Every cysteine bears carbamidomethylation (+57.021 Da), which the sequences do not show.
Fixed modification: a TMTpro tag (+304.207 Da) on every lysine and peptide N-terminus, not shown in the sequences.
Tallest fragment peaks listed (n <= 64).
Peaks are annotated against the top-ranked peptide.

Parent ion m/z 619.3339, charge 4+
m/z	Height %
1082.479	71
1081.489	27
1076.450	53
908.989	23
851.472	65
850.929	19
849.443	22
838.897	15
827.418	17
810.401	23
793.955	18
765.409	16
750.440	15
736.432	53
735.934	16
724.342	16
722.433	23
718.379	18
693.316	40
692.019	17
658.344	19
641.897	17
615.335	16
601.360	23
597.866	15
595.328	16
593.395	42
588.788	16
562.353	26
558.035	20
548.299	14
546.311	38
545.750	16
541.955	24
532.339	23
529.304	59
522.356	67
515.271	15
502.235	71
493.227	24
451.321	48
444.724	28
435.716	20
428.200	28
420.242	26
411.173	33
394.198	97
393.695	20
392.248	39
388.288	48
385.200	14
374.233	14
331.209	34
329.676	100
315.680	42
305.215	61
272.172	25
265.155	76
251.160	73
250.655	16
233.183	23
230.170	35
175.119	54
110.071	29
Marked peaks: Imm-H = 110.071 | b2++ = 265.155 | cleaved tag = 305.215 | b3++ = 329.676 | b4-H2O++ = 385.200 | b1 = 392.248 | b4++ = 394.198 | b5-H2O++ = 435.716 | b5++ = 444.724 | y1 = 451.321 | b6-H2O++ = 493.227 | b6++ = 502.235 | y2 = 522.356 | b2 = 529.304 | b9+++ = 541.955 | b7++ = 545.750 | KE internal = 562.353 | y3 = 593.395 | b3 = 658.344 | y4 = 722.433 | y8++ = 736.432 | y9++ = 793.955 | y5 = 851.472 | y11++ = 908.989
Peptide candidates:
1. SHEETDSTKEEAAK (99%)
Calculated mass: 2473.3118 Da
Precursor mass error: -2.1 ppm
Bond coverage: 12 of 13
Precursor neutral mass: 2473.306 Da
Order taken from the database: T8-K9

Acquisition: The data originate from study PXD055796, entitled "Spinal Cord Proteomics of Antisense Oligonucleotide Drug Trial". Organism(s): Homo sapiens. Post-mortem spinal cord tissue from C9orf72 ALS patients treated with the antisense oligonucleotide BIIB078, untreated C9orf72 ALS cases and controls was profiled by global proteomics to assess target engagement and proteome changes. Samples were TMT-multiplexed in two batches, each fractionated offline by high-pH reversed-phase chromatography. Recorded for this sample: run type: fraction series; material: spinal cord tissue; extract: high-pH reversed-phase peptide fraction; fraction: 49. Protein cleavage by trypsin. Instrument: Orbitrap Astral (fragmentation by HCD).